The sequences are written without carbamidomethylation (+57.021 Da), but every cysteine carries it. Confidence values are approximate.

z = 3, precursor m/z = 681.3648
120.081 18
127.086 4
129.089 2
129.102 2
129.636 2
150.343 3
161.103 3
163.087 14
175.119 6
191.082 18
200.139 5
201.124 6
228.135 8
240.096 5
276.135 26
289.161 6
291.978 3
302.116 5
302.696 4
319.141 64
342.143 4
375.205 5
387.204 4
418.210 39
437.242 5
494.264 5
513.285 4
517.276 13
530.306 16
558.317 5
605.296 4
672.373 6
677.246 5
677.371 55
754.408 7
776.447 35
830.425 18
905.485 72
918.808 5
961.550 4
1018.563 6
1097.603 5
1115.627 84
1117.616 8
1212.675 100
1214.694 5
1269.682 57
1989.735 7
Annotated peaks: 175.119 [y1 +R] | 289.161 [y2 +N] | 530.306 [y4 +QL] | 677.371 [y5 +F] | 776.447 [y6 +V] | 905.485 [y7 +E] | 1018.563 [y8 +I] | 1115.627 [y9 +P] | 558.317 [y9^2+] | 1212.675 [y10 +P] | 1269.682 [y11 +G] | 191.082 [b1 +[+43.0058]-F] | 319.141 [b2 +Q] | 418.210 [b3 +V] | 517.276 [b4 +V] | 830.425 [b7 +QQG] | 513.285 [y4-NH3] | 1097.603 [y9-H2O] | 754.408 [y13-H2O^2+] | 302.116 [b2-NH3] | 163.087 [a1] | 200.139 [internal QV-CO] | 228.135 [internal QV] | 276.135 [internal FQ] | 375.205 [internal VFQ] | 437.242 [internal PPIE] | 120.081 [F immonium]
Candidate: [+43.0058]-FQVVQQGPPIEVFQLNR (fairly confident)
Modifications: carbamylation on the N-terminus | Precursor error: -0.9 ppm | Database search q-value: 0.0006 | Organism: Trichoplusia ni | Residues whose order the peaks leave open: Q14-L15

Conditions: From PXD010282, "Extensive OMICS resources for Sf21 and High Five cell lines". Species listed for the study: Spodoptera frugiperda and Trichoplusia ni. Experimental condition: strain: High Five; material: cells; extract: tryptic peptides, high pH reversed-phase prefractionated; method: MaxQuant Andromeda peak list, HCD FTMS. The digesting enzyme was trypsin. Multiply charged fragments may be listed at their singly charged m/z, since the data were charge-deconvoluted.